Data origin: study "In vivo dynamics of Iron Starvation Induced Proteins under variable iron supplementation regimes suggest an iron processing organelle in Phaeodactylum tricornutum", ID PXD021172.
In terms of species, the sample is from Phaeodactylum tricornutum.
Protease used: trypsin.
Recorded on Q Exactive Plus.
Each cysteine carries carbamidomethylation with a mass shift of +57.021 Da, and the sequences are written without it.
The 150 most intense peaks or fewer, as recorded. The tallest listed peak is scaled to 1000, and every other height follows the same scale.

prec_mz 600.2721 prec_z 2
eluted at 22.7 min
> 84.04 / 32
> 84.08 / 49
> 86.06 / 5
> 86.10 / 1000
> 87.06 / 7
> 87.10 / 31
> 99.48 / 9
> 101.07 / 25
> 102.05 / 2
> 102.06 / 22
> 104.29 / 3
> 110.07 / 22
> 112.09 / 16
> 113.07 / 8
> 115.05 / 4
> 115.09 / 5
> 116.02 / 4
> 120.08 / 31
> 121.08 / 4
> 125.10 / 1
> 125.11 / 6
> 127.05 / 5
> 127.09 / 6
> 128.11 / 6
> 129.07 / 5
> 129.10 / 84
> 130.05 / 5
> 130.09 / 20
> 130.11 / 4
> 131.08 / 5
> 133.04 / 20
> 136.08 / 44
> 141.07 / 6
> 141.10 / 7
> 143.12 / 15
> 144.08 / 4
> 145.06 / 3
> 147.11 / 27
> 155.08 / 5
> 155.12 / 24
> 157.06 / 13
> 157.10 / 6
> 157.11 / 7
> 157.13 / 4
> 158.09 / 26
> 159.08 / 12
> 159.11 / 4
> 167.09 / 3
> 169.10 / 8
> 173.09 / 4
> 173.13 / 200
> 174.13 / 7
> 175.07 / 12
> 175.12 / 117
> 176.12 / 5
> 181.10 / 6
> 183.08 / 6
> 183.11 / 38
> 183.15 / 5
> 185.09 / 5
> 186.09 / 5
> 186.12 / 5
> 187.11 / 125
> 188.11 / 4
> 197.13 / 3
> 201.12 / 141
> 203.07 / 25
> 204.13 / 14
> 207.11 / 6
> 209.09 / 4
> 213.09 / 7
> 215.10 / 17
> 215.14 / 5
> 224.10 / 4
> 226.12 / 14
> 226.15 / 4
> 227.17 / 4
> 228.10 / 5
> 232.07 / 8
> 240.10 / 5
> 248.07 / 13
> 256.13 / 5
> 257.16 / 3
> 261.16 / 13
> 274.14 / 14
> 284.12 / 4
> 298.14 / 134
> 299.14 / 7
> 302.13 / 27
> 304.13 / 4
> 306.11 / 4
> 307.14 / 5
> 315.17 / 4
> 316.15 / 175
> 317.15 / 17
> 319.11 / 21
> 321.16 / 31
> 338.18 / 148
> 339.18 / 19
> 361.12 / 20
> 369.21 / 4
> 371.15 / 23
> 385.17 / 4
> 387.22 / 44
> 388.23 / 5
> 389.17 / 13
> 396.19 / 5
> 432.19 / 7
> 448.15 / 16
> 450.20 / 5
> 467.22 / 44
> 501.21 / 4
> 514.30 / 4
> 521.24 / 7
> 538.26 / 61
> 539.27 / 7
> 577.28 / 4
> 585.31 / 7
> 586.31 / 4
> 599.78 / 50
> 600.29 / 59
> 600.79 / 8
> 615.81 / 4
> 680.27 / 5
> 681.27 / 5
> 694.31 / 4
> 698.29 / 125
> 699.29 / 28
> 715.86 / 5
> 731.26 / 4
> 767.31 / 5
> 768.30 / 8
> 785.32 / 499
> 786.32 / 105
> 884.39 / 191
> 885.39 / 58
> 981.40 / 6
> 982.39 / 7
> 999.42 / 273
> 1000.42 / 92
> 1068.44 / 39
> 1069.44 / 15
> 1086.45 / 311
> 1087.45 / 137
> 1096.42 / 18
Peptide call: ISDVSCAEYR, near certain
Modifications: only the fixed ones; Mass error: +0.7 ppm; Share of listed intensity explained: 84%; Backbone bonds with an ion: 9 of 9; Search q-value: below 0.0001; Neutral mass: 1198.530 Da; Order not fixed by the main ion series: none
Interpreted peaks: 175.12 = y1, 338.18 = y2, 467.22 = y3, 538.26 = y4, 698.29 = y5, 785.32 = y6, 884.39 = y7, 999.42 = y8, 1086.45 = y9, 201.12 = b2, 316.15 = b3, 157.11 = y1-H2O, 158.09 = y1-NH3, 321.16 = y2-NH3, 450.20 = y3-NH3, 521.24 = y4-NH3, 680.27 = y5-H2O, 681.27 = y5-NH3, 767.31 = y6-H2O, 768.30 = y6-NH3, 981.40 = y8-H2O, 982.39 = y8-NH3, 1068.44 = y9-H2O, 183.11 = b2-H2O, 298.14 = b3-H2O, 173.13 = a2, 159.11 = int. VS-CO, 169.10 = int. VS-H2O, 175.07 = int. SD-CO, 187.11 = int. VS, 203.07 = int. SD, 215.10 = int. DV, 232.07 = int. CA, 248.07 = int. SC, 284.12 = int. SDV-H2O, 302.13 = int. SDV, 319.11 = int. SCA, 361.12 = int. CAE, 389.17 = int. SDVS, 448.15 = int. SCAE, 84.04 = immonium E-H2O, 86.10 = immonium L/I, 102.06 = immonium E, 112.09 = immonium R-NH3, 133.04 = immonium C(cam), 136.08 = immonium Y, 87.10 = immonium L/I isotope, 174.13 = a2 isotope, 176.12 = y1 isotope, 188.11 = int. VS isotope, 299.14 = b3-H2O isotope, 317.15 = b3 isotope, 339.18 = y2 isotope, 699.29 = y5 isotope, 786.32 = y6 isotope, 885.39 = y7 isotope, 1000.42 = y8 isotope, 1069.44 = y9-H2O isotope, 1087.45 = y9 isotope